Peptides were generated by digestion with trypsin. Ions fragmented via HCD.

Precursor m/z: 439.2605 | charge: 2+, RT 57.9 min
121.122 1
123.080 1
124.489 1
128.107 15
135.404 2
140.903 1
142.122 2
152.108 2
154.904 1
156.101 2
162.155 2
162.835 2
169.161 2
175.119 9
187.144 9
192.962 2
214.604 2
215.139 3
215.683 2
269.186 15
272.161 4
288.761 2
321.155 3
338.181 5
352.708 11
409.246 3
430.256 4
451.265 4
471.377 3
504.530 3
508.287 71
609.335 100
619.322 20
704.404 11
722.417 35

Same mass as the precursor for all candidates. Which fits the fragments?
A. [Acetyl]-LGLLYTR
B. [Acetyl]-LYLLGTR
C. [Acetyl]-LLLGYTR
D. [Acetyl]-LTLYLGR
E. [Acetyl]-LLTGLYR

The peptide is [Acetyl]-LLTGLYR (E).

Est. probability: 99%
Fragment ions:
y(1)	175.119
y(2)	338.181
y(3)	451.265
y(4)	508.287
y(5)	609.335
y(6)	722.417
b(1)	156.101
b(2)	269.186
y(2)-NH3	321.155
y(6)-H2O	704.404
y(6)-H2O(2+)	352.708
b(4)-H2O	409.246
a(1)	128.107
parent-H2O(2+)	430.256
int(LT-CO)	187.144
int(LT)	215.139
int(LTG)	272.161